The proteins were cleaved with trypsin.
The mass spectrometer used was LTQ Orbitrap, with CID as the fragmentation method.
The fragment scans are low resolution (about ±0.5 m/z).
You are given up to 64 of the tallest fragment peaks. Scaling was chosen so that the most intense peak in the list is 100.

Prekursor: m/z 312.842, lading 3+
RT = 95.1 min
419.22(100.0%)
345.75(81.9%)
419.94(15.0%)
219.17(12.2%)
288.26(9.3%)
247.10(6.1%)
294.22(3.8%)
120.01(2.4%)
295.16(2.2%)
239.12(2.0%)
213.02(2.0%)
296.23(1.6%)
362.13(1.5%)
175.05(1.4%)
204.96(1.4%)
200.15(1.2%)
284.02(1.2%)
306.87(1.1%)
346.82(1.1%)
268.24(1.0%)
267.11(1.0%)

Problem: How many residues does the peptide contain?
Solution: 7 residues.

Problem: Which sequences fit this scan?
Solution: VFDMLRR - 0.98

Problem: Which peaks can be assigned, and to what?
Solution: 120.01: imm(F); 219.17: a_2; 288.26: y_4^2; 345.75: y_5^2; 419.22: y_6^2

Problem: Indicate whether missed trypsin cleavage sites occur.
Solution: 1 (after R6).

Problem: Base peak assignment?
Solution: Ion y_6^2 is the peak at m/z 419.22: the last 6 residues (FDMLRR), charge 2+.

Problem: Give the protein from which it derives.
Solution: RNA helicase (KIW84_045836, A0A9D4XJK3, Pisum sativum), residues 251 to 257 (shared; other genes: 3).